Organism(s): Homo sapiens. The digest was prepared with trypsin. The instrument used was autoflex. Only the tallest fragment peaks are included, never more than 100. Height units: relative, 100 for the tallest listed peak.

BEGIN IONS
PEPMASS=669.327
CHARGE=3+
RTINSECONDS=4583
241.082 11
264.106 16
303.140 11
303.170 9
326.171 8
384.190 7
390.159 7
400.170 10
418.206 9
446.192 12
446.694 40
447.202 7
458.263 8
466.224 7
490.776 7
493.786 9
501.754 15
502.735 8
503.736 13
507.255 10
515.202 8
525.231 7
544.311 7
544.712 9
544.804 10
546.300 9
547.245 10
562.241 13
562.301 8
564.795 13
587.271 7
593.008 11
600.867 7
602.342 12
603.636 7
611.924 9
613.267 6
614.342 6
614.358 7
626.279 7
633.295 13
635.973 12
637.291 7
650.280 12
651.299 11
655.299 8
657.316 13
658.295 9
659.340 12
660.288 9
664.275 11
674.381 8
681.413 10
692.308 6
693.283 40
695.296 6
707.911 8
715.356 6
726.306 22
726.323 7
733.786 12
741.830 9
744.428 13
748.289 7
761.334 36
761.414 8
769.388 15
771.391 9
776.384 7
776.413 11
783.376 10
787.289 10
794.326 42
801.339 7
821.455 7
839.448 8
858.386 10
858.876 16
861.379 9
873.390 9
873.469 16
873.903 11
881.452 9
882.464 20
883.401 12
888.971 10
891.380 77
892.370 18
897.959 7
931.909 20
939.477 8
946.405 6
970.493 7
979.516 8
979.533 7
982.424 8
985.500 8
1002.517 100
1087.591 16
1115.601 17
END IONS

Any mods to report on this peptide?
None.

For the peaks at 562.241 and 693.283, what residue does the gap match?
A gap of 131.042 fits methionine (M), residue mass 131.040.

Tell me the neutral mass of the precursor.
2004.959 Da [(m/z − 1.00728) × 3].

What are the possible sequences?
1. LKPEYLEELPTMMQHF (high, 99%)

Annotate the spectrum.
303.140 y2, 446.192 y7(2+), 501.754 b8(2+), 502.735 y8(2+), 562.241 y4, 693.283 y5, 726.306 internal PTMMQH, 744.428 b6, 761.334 y12-NH3(2+), 794.326 y6, 873.469 b7, 873.903 y14-H2O(2+), 891.380 y7, 985.500 b8-NH3, 1002.517 b8, 1087.591 a9, 1115.601 b9